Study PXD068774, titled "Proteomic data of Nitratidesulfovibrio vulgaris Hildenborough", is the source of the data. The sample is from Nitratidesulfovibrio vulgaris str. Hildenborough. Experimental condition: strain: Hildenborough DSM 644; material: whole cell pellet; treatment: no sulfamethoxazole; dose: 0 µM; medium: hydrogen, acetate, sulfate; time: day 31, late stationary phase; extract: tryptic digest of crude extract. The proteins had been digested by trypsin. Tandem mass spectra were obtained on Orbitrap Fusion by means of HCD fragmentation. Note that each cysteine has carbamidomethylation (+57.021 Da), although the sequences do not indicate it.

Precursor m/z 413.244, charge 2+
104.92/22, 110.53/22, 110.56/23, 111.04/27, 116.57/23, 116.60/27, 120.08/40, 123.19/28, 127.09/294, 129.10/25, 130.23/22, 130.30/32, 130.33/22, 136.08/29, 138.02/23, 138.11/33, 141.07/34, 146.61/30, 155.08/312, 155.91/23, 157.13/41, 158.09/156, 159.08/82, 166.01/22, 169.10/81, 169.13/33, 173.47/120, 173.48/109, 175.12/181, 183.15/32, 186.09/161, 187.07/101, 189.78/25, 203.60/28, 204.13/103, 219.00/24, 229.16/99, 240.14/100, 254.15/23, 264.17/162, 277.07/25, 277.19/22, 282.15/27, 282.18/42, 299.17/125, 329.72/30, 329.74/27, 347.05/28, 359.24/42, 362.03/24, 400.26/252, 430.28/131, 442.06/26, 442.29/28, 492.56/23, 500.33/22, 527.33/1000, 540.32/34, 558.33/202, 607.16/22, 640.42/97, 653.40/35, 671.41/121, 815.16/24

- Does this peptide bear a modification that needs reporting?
  No modifications to list.

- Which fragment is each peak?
  y2	204.13
y4	400.26
y6	558.33
y7	671.41
b2	155.08
y1-H2O	129.10
y6-H2O	540.32
y7-H2O	653.40
a2	127.09
int(PVG)	254.15

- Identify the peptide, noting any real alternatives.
  GPLGTPVGK, 95%
Further peaks fit a co-eluting peptide: NALPALAR, 2+, precursor 413.25. Ions: y1 175.12, b2 186.09, b3 299.17, y3 359.24, y4 430.28, y5 527.33, y6 640.42